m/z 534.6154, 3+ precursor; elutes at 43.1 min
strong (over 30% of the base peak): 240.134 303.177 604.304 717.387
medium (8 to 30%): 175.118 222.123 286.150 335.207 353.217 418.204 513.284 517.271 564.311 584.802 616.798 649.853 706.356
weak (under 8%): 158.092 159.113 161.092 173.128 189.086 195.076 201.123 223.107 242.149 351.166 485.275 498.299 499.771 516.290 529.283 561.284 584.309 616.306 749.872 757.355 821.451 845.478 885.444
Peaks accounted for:
175.118	y1
303.177	y2
418.204	y3
517.271	y4
604.304	y5
717.387	y6
845.478	y7
561.284	y9(2+)
240.134	b2
353.217	b3
757.355	b6
885.444	b7
499.771	b8(2+)
158.092	y1-NH3
286.150	y2-NH3
529.283	y9-CH4SO(2+)
616.306	y10-H2O(2+)
616.798	y10-NH3(2+)
222.123	b2-H2O
223.107	b2-NH3
335.207	b3-H2O
564.311	b5-CH4SO
821.451	b7-CH4SO
584.309	b10-NH3(2+)
513.284	prec-CH4SO(3+)
173.128	int(LS-CO)
201.123	int(LS)
242.149	int(LQ)
Proposed peptide: [-17.0265]-QKLQM[+15.9949]EKLSVDQR (0.99)
Backbone bonds with an ion: 10 of 12
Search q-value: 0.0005
Protein: Non-muscle myosin II heavy chain (Q8SWQ7)
Protein positions: 968-980
Order taken from the database: Q1-K2, M5-E6

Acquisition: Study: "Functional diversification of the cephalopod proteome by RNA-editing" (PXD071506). The study covers Homo sapiens and Doryteuthis pealeii. Digestion of the proteins employed trypsin. The instrument in this experiment was Orbitrap Exploris 480; ions were fragmented by HCD.